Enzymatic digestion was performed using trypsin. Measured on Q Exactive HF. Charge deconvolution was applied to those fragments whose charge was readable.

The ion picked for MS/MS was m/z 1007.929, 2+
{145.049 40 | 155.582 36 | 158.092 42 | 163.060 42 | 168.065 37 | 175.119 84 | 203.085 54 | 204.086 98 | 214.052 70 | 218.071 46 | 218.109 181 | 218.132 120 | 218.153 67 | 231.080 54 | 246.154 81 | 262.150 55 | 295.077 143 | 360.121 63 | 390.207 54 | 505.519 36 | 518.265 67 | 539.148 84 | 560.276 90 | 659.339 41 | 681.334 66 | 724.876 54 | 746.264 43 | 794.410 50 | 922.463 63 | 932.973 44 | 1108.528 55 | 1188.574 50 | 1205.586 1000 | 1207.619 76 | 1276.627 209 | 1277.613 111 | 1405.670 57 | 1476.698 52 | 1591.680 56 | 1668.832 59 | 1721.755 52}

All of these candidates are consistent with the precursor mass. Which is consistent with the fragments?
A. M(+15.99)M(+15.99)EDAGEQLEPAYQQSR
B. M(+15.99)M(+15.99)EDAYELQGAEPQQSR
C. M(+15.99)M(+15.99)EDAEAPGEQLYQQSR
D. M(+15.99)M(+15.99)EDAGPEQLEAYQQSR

C: M(+15.99)M(+15.99)EDAEAPGEQLYQQSR. In terms of matched b and y ions, the counts are 9 for A, 8 for B, 14 for C and 9 for D.

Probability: 0.99
Labelled peaks: 158.09 is y1-17; 175.12 is y1; 231.08 is b2-64; 262.15 is y2; 295.08 is b2; 360.12 is b3-64; 390.21 is y3; 518.27 is y4; 539.15 is b4; 681.33 is y5; 746.26 is b7-64; 794.41 is y6; 922.46 is y7; 1108.53 is y9; 1188.57 is y10-17; 1205.59 is y10; 1276.63 is y11; 1405.67 is y12; 1476.70 is y13